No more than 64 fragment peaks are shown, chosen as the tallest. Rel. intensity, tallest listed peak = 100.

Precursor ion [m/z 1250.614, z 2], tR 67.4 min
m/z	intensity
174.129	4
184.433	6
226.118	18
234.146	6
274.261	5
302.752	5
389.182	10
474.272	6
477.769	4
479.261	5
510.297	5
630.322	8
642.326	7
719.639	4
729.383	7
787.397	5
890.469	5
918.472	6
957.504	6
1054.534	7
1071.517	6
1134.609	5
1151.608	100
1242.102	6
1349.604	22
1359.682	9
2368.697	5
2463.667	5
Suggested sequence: YPQIQVNGGNYDPPGLNYYLSK, 90%
Chemical formula: C115H166N28O35
Calculated mass: 2499.2070 Da
Explained intensity: 73%
Cleavages seen: 9 of 21
Organism: Drosophila melanogaster
Order taken from the database: Y1-Q3, I4-Q5, N7-N10, Y11-D12, G15-L16, N17-Y18, Y19-L20, S21-K22
Annotated peaks: 1151.608 is y10 | 1349.604 is b12 | 226.118 is internal PQ | 389.182 is b3 | 630.322 is b5 | 642.326 is internal PPGLNY | 729.383 is b6 | 1242.102 is precursor-NH3²⁺ | 234.146 is y2 | 1071.517 is b10 | 957.504 is y8 | 510.297 is y4 | 479.261 is internal PPGLN | 787.397 is y6

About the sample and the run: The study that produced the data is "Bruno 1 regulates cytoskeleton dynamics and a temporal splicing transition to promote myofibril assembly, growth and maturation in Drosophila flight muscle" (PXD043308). Sample organism: Drosophila melanogaster. The sample: material: flight muscle. Proteins were proteolysed with trypsin. Spectra were recorded on Q Exactive HF using HCD fragmentation.